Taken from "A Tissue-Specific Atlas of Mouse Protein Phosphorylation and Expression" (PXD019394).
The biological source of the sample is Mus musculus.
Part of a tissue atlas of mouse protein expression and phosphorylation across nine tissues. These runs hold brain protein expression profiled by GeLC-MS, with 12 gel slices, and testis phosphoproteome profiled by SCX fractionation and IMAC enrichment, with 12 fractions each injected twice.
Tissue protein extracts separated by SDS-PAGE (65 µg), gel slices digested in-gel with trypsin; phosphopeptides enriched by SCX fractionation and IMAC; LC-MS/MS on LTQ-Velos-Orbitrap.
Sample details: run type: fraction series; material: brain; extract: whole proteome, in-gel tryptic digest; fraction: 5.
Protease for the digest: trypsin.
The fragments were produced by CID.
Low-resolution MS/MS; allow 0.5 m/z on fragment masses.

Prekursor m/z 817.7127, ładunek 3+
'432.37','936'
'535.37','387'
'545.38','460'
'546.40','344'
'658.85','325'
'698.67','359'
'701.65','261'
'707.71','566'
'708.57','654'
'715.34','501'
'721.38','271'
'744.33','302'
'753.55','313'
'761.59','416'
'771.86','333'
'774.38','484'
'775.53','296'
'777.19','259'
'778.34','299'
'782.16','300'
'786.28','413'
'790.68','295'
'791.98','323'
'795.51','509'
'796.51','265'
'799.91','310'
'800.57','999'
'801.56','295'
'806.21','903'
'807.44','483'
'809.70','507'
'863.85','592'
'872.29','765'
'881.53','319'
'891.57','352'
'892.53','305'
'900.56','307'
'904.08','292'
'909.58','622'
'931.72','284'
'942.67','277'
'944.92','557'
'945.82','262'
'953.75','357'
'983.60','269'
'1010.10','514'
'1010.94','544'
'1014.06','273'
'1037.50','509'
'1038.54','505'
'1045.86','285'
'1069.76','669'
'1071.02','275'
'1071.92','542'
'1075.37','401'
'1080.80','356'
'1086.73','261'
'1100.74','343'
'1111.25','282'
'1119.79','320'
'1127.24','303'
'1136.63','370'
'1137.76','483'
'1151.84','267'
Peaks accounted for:
ion	m/z
y3	432.37
y4	545.38
y5	708.57
y6	795.51
y7	909.58
y9	1151.84
y11²⁺	707.71
y18²⁺	1080.80
b12²⁺	715.34
b18²⁺	1075.37
y17-H2O²⁺	1014.06
y6 iso1	796.51
Suggested sequence: YQDTN(+0.98)MQGVVYELNSYIEQR
Estimated probability: 0.30
Lower-ranked matches: YQDTNMQ(+0.98)GVVYELNSYIEQR 0.25; YQ(+0.98)DTNMQGVVYELNSYIEQR 0.10; YQDTNMQGVVYELNSYIEQR at M+1 0.10